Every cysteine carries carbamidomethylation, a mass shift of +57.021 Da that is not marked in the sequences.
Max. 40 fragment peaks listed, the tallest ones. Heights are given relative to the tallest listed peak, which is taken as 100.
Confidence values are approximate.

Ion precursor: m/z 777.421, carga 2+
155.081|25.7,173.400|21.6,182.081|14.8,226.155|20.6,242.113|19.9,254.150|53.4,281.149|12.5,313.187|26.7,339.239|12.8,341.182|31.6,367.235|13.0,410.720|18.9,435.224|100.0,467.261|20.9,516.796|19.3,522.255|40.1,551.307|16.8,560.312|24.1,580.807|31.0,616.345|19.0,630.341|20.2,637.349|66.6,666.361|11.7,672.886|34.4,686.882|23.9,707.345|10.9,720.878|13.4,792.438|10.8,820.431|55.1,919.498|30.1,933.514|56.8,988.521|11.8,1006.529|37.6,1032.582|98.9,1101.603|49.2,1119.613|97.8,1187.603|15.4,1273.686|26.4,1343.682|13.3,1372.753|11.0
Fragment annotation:
182.081 y(1) +Y
281.149 y(2) +V
435.224 y(4) +PG
522.255 y(5) +S
1187.603 y(11)
1343.682 y(13) +GV
720.878 y(14)++ +P
367.235 b(4)
820.431 b(8)
410.720 b(8)++
933.514 b(9) +I
467.261 b(9)++
1032.582 b(10) +V
516.796 b(10)++
1119.613 b(11) +S
560.312 b(11)++
1273.686 b(13) +PG
637.349 b(13)++
1372.753 b(14) +V
686.882 b(14)++
1101.603 b(11)-H2O
551.307 b(11)-H2O++
339.239 a(4)
792.438 a(8)
155.081 int. PG
242.113 int. SPG
254.150 int. PGV
341.182 int. PGVS
Suggested sequence: LPGVSTQHIVSPGVY - firm, 99%
Modifications: none
Molecular formula: C71H112N18O21
Calculated mass: 1552.8249 Da
Peptide ends: one end was not made by the enzyme
Order not fixed by the main ion series: G3-V4, S5-H8, P12-G13

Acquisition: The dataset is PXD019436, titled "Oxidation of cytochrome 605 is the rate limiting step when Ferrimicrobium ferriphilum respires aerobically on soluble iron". In terms of species, the sample is from Ferrimicrobium acidiphilum DSM 19497. Protease for the digest: trypsin. Acquisition: HCD on Orbitrap Fusion.